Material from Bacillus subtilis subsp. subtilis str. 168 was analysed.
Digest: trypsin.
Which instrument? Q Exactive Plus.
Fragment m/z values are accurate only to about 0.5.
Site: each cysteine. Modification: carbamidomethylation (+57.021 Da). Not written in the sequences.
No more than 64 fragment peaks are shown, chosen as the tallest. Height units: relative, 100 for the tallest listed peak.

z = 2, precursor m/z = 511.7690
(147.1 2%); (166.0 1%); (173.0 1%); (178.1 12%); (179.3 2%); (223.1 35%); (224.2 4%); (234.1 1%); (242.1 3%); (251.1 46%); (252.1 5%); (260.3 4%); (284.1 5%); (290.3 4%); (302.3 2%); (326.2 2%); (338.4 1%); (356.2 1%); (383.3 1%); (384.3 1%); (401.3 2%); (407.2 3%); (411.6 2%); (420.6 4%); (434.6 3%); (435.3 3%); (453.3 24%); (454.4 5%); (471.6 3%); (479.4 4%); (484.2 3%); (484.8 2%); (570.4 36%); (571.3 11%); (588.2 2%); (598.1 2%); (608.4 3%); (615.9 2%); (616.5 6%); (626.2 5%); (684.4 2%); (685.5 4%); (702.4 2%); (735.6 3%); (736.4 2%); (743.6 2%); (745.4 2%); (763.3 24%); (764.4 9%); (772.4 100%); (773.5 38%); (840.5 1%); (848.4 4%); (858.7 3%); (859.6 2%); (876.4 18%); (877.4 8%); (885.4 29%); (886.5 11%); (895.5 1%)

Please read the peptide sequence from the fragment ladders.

Converting the precursor at m/z 511.7690 (2+) to neutral mass gives 1021.523 Da.

For the y series, read from the C-terminus and start from water plus a proton (19.018):
y2 260.3: +241.3 = a mass that would fit K/Q + L/I
y3 407.2: +146.9 = F
y4 570.4: +163.2 = Y
y5 685.5: +115.1 = D
y6 772.4: +86.9 = S
y7 885.4: +113.0 = L/I
The last y ion falls 137.1 short of MH+, which corresponds to H

The b series is read from the N-terminus and starts from a proton (1.007):
b2 251.1: +250.1 = a mass that would fit H + L/I, or S + Y
b4 453.3: +202.2 = a mass that would fit A + M, or D + S, or T + T
b5 616.5: +163.2 = Y
b6 763.3: +146.8 = F
b7 876.4: +113.1 = L/I
End of the b ladder to MH+ - H2O: 128.1 = K/Q

Calculated mass 1021.523 Da; matched peptide HISDYFLK. Telling L from I or K from Q takes more than these masses.

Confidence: 0.99
What each peak is: 223.1 is a2; 242.1 is y2-H2O; 251.1 is b2; 260.3 is y2; 407.2 is y3; 435.3 is b4-H2O; 453.3 is b4; 454.4 is b4 isotope; 570.4 is y4; 571.3 is y4 isotope; 616.5 is b5; 685.5 is y5; 763.3 is b6; 764.4 is b6 isotope; 772.4 is y6; 773.5 is y6 isotope; 876.4 is b7; 877.4 is b7 isotope; 885.4 is y7; 886.5 is y7 isotope